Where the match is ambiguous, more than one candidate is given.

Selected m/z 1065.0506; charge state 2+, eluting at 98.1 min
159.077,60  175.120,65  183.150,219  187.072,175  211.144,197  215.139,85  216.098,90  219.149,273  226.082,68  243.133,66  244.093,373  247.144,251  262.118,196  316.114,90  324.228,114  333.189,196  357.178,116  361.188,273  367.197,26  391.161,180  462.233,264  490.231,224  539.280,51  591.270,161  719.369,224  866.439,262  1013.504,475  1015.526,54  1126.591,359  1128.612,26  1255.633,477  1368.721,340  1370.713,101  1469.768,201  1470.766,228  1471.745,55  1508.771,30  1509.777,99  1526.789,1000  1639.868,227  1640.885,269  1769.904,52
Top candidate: VFNELGTLEIFFKEETGR (prob. 0.99)
Mods: none
Chemical formula: C98H149N23O30
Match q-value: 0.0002
Order not shown by the fragments: T16-G17
Assigned peaks:
1526.789 y13
1255.633 y10
1013.504 y8
244.093 internal NE
1126.591 y9
1368.721 y11
361.188 b3
219.149 a2
1640.885 y14 13C
462.233 y4
866.439 y7
247.144 b2
1470.766 y12 13C
1639.868 y14
719.369 y6
490.231 b4
1469.768 y12
262.118 internal FN
333.189 y3
391.161 internal FNE
591.270 y5
357.178 internal NEL
216.098 internal NE-CO
215.139 internal TL
226.082 internal NE-H2O
243.133 internal EL
175.120 y1
159.077 internal GT
1015.526 y17^2
1508.771 y13-H2O

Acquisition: The sample comes from Arabidopsis thaliana. Sample conditions: strain: Col-0; material: roots; treatment: naphthyl acetic acid; dose: 5 µM; time: 3 days after treatment (17 days growth); medium: 0.3x Murashige and Skoog, 1% sucrose, liquid; extract: anti-GFP co-immunoprecipitation of crosslinked microsomes. For digestion, trypsin was used. The instrument used was Q Exactive.